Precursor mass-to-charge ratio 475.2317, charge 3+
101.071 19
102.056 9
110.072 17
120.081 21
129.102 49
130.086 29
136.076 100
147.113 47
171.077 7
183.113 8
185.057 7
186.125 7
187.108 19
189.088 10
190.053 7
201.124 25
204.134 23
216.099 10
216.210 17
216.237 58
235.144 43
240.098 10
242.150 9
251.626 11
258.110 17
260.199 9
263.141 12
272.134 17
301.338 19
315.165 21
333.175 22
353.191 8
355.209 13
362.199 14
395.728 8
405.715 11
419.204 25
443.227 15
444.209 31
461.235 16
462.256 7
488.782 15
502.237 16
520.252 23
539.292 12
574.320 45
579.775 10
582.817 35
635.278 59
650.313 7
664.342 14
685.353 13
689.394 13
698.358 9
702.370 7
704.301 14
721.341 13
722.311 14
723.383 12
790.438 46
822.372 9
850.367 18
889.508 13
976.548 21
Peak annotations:
635.28: b5
129.10: y1-H2O
147.11: y1
574.32: y5
444.21: y4-NH3
130.09: y1-NH3
419.20: b3
520.25: b4
204.13: y2
333.18: y3
120.08: imm. F
315.17: y3-H2O
101.07: imm. Q
187.11: y2-NH3
850.37: b7
272.13: b2
461.24: y4
502.24: b4-H2O
443.23: y4-H2O
722.31: b6
704.30: b6-H2O
685.35: y6-NH3
251.63: b4-H2O^2
102.06: imm. E
822.37: a7
186.13: y2-H2O
Peptide candidates:
#1 RDFTDSQLQEGK	99%
Formula: C59H94N18O23
Calculated mass: 1422.6739 Da
Precursor mass error: -0.5 ppm
Share of listed intensity explained: 47%
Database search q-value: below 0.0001
Protein's organism: Mus musculus
Residues whose order the peaks leave open: R1-D2

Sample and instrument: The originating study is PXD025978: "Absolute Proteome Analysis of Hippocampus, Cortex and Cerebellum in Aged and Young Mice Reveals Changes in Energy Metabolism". Organism(s): Mus musculus. The sample: strain: C57BL/10J; extract: SDS lysate, MED FASP LysC and trypsin digest. The peptides come from proteins digested with trypsin. The mass spectrometer used was Q Exactive HF, with HCD as the fragmentation method.